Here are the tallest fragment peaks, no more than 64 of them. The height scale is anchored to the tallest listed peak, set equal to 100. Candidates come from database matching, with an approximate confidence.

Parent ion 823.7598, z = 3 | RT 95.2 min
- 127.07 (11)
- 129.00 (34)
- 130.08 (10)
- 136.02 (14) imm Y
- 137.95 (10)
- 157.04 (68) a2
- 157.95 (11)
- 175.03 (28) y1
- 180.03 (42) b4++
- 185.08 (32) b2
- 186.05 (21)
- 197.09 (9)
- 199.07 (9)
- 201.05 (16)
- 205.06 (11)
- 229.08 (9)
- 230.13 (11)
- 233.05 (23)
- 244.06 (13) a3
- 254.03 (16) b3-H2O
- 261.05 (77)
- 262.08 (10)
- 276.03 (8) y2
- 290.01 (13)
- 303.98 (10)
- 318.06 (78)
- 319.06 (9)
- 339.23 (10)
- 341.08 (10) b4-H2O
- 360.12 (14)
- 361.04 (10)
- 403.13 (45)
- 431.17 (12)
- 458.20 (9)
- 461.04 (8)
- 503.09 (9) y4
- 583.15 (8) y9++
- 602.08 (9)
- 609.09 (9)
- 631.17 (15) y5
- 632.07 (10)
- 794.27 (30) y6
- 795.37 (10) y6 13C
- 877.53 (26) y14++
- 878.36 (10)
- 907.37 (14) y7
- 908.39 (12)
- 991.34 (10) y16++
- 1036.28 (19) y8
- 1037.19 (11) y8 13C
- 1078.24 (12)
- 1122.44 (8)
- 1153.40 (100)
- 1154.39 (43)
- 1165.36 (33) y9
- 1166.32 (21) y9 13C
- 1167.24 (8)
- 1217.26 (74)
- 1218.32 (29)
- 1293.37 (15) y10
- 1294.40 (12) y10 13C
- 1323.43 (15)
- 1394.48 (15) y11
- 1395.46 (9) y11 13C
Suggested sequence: ALSSEGK[+43.0058]PYVTKEELYQNLTR
P(correct): 90%
Other contenders: -
Theoretical neutral mass: 2468.2547 Da; Precursor mass error: +1.2 ppm; Cleavages seen: 14 of 20; Species: Homo sapiens; Measured neutral mass: 2468.258 Da

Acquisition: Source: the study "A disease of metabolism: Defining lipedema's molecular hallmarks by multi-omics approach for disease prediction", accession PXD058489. The biological source of the sample is Homo sapiens. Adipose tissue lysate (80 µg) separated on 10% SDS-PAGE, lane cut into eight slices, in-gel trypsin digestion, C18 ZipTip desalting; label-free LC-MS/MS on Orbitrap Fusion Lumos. Sample conditions: run type: fraction series; material: subcutaneous adipose tissue; fraction: gel slice 1. Proteolytic enzyme: trypsin. The instrument used was Orbitrap Fusion Lumos. Fragment masses are of low resolution, good to about 0.5 m/z.